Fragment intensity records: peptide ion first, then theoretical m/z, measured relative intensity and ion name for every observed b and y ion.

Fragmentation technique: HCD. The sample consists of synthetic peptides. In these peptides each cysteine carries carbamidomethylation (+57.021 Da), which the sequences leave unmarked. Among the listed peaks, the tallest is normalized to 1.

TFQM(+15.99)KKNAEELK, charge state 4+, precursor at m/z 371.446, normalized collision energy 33
• 147.113 1.00 y1
• 249.123 0.10 b2
• 260.197 0.88 y2
• 295.163 0.02 y5++
• 322.501 0.02 b8+++
• 352.185 0.02 y6++
• 377.182 0.01 b3
• 389.239 0.20 y3
• 412.220 0.04 y10+++
• 416.232 0.08 y7++
• 447.729 0.11 b7++
• 461.243 0.25 y11+++
• 480.280 0.09 y8++
• 483.247 0.10 b8++
• 518.282 0.20 y4
• 547.769 0.03 b9++
• 553.797 0.20 y9++
• 589.319 0.23 y5
• 612.290 0.03 b10++
• 617.827 0.03 y10++
• 703.362 0.22 y6
• 831.457 0.11 y7
• 959.552 0.03 y8

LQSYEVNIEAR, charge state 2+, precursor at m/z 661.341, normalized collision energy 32
• 175.119 0.05 y1
• 242.150 0.26 b2
• 246.156 0.12 y2
• 329.182 0.07 b3
• 375.199 0.06 y3
• 488.283 0.04 y4
• 602.326 0.15 y5
• 621.288 0.01 b5
• 701.394 0.22 y6
• 830.437 0.21 y7
• 993.500 0.22 y8
• 1080.532 1.00 y9
• 1208.591 0.02 y10

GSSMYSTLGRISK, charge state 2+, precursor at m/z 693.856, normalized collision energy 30
• 145.061 0.03 b2
• 147.113 0.12 y1
• 232.093 0.20 b3
• 234.145 0.18 y2
• 347.229 0.06 y3
• 363.133 0.13 b4
• 387.745 0.01 y7++
• 431.261 0.04 y8++
• 503.330 0.03 y4
• 512.793 0.18 y9++
• 520.745 0.02 b10++
• 526.197 0.06 b5
• 560.352 0.37 y5
• 578.313 0.17 y10++
• 613.229 0.01 b6
• 621.829 0.21 y11++
• 665.345 0.06 y12++
• 673.436 0.26 y6
• 774.483 0.37 y7
• 861.515 1.00 y8
• 1024.579 0.69 y9
• 1040.483 0.10 b10
• 1153.567 0.08 b11
• 1155.619 0.11 y10
• 1240.599 0.07 b12
• 1242.651 0.05 y11

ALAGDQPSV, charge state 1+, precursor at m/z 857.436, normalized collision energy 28
• 118.086 0.01 y1
• 185.128 0.19 b2
• 205.118 0.17 y2
• 256.166 0.16 b3
• 302.171 1.00 y3
• 313.187 0.12 b4
• 428.214 0.34 b5
• 430.230 0.17 y4
• 545.257 0.01 y5
• 556.273 0.78 b6
• 602.278 0.05 y6
• 653.325 0.06 b7
• 673.315 0.21 y7
• 740.357 0.05 b8
• 786.399 0.02 y8

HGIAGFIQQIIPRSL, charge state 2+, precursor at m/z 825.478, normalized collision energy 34
• 110.071 0.73 H immonium
• 132.102 0.01 y1
• 195.088 1.00 b2
• 308.172 0.54 b3
• 375.235 0.02 y3
• 379.209 0.28 b4
• 436.230 0.09 b5
• 472.288 0.61 y4
• 583.299 0.20 b6
• 585.372 0.20 y5
• 696.383 0.14 b7
• 698.456 0.12 y6
• 716.415 0.03 b13++
• 759.931 0.02 b14++
• 824.441 0.07 b8
• 826.515 0.17 y7
• 952.500 0.10 b9
• 954.573 0.31 y8
• 1065.584 0.10 b10
• 1067.657 0.25 y9
• 1178.668 0.11 b11
• 1214.726 0.14 y10
• 1271.747 0.47 y11
• 1342.784 0.74 y12
• 1455.868 0.29 y13
• 1512.890 0.53 y14